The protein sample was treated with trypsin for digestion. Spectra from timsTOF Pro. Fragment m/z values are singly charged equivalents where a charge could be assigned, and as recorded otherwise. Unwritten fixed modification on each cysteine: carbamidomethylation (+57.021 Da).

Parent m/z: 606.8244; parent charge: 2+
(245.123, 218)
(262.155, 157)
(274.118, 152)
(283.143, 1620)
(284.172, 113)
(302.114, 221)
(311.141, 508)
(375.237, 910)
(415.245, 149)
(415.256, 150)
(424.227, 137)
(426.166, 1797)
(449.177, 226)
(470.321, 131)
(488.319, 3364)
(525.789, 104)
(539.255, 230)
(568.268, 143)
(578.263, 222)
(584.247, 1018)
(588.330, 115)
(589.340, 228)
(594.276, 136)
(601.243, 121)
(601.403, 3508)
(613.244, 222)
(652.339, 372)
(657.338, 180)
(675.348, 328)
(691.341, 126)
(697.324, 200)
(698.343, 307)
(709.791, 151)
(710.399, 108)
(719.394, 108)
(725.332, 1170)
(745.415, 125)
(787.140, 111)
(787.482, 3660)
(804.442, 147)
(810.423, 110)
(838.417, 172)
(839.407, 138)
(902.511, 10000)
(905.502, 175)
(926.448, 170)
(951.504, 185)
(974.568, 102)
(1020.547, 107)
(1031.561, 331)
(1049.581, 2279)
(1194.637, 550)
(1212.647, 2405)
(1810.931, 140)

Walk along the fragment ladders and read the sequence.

Neutral precursor mass: 1211.634 Da, from m/z 606.8244 at charge 2+.

The y ladder begins at 19.018 (water plus a proton) and is read from the C-terminus:
y2 262.155: +243.137 = a mass that would fit D + K, or R + S
y3 375.237: +113.082 = L/I
y4 488.319: +113.082 = L/I
y5 601.403: +113.084 = L/I
y6 787.482: +186.079 = W
y7 902.511: +115.029 = D
y8 1049.581: +147.070 = F
MH+ minus the last y ion: 163.06 = Y

b ions in order from the N-terminus, measured from a proton (1.007):
b2 311.141: +310.134 = a mass that would fit F + Y
b3 426.166: +115.025 = D
b5 725.332: +299.166 = a mass that would fit L/I + W
b6 838.417: +113.085 = L/I
b7 951.504: +113.087 = L/I
Spacing between the final b ion and MH+ minus water: 243.13 = a mass that would fit D + K, or R + S

Partial sequence: YFDWLLL{243.137}. Read L as L or I.

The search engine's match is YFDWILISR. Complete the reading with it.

243.137: SR, 243.133 by calculation
Total: 1211.634 Da calculated, 1211.634 Da from the precursor.

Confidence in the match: 99%
Interpreted peaks: 245.123 y(2)-NH3, 262.155 y(2), 274.118 internal-DW-CO, 283.143 a(2), 302.114 internal-DW, 311.141 b(2), 375.237 y(3), 426.166 b(3), 488.319 y(4), 601.403 y(5), 725.332 b(5), 787.482 y(6), 810.423 a(6), 838.417 b(6), 902.511 y(7), 951.504 b(7), 1031.561 y(8)-H2O, 1049.581 y(8), 1212.647 parent